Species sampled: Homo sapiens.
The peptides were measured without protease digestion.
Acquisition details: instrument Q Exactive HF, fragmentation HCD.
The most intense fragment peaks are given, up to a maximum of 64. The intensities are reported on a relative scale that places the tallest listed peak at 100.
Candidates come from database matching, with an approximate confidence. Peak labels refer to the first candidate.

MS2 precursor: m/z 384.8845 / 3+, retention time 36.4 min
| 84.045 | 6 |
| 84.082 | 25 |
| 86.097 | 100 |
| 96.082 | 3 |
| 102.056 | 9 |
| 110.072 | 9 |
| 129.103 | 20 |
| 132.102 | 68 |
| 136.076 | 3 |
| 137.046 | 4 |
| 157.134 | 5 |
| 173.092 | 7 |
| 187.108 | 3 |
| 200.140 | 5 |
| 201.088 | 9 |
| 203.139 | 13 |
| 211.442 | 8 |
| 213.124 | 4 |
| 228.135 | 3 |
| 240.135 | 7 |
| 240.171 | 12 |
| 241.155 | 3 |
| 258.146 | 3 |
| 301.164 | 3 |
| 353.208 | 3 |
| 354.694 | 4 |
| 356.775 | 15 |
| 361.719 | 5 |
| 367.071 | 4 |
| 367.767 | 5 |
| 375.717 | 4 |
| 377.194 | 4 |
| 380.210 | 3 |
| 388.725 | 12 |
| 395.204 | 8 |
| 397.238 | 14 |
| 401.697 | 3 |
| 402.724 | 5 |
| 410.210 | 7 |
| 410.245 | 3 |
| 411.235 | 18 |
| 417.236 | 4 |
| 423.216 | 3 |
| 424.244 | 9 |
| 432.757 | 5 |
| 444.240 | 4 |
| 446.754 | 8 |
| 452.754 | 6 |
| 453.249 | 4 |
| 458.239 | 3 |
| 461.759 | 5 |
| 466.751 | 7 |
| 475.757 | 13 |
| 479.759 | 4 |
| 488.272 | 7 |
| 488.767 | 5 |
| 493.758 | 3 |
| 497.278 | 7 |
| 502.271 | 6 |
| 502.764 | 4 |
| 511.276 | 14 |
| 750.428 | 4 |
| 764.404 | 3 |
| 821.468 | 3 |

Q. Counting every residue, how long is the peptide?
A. Its length is 10 residues.

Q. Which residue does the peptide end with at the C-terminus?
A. L/I, that is, leucine or isoleucine.

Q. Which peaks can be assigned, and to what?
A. 132.102 is y1; 203.139 is y2; 258.146 is b2; 395.204 is b3; 750.428 is b6; 375.717 is b6++; 821.468 is b7; 411.235 is b7++; 475.757 is b8++; 511.276 is b9++; 240.135 is b2-H2O; 377.194 is b3-H2O; 402.724 is b7-NH3++; 466.751 is b8-H2O++; 502.271 is b9-H2O++; 502.764 is b9-NH3++; 173.092 is AE-CO internal; 200.140 is NL-CO internal; 201.088 is AE internal; 228.135 is NL internal; 84.045 is imm E-H2O; 84.082 is imm K-NH3; 86.097 is imm L/I; 102.056 is imm E; 110.072 is imm H

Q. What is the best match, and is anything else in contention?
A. KEHKNLAEAL, almost certain